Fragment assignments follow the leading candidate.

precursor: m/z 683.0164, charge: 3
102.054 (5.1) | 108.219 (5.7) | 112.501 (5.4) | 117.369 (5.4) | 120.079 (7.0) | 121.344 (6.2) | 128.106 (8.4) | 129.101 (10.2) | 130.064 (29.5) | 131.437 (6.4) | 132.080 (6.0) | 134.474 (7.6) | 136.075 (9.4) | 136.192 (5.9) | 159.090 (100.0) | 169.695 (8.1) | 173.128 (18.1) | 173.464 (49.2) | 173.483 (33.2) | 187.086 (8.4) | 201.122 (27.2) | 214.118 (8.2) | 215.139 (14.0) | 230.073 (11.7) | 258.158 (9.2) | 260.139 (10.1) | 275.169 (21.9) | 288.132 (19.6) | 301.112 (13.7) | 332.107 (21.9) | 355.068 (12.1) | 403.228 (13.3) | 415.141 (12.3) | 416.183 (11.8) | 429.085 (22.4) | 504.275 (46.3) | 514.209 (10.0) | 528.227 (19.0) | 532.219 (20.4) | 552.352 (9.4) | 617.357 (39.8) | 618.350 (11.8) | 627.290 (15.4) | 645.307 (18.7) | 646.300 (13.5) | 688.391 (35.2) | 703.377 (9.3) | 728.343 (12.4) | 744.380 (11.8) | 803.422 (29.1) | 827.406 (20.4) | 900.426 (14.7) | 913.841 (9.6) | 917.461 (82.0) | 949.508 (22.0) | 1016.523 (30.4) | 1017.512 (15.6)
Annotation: y3 +AGK at 275.169 | y4 +Q at 403.228 | y5 +T at 504.275 | y6 +L at 617.357 | y7 +A at 688.391 | y8 +D at 803.422 | y9 +N at 917.461 | y10 +V at 1016.523 | b2 +VT at 201.122 | b5 +DDT at 532.219 | b6 +I at 645.307 | b7 +V at 744.380 | y1-H2O at 129.101 | y9-NH3 at 900.426 | b5-H2O at 514.209 | b6-H2O at 627.290 | b8-H2O at 827.406 | a2 at 173.128 | internal VN at 214.118 | internal TI at 215.139 | internal ND at 230.073 | internal TW-CO at 260.139 | internal TW at 288.132 | internal NDA at 301.112 | internal TDD at 332.107 | Imm-W at 159.090
Potential peptides: {"VTDDTIVTWVNDALTQAGK": 0.99}
Modifications: none; Elemental formula: C89H143N23O32; Error: +0.2 ppm; Matched intensity: 63%; Bonds covered: 12 of 18; Protein match: Plastin-2 (ROHU_026910, A0A498MAX9); Residues: 515-533; Protein's organism: Labeo rohita; Stretches of unproven order: V1-T2, D3-T5, T8-W9, A17-K19

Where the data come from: The sample comes from Labeo rohita. Sample details: material: intestine tissue; treatment: vehicle (PBS injection); time: 48 hours post infection. The protease used was trypsin. Instrument: Orbitrap Fusion (fragmentation by HCD).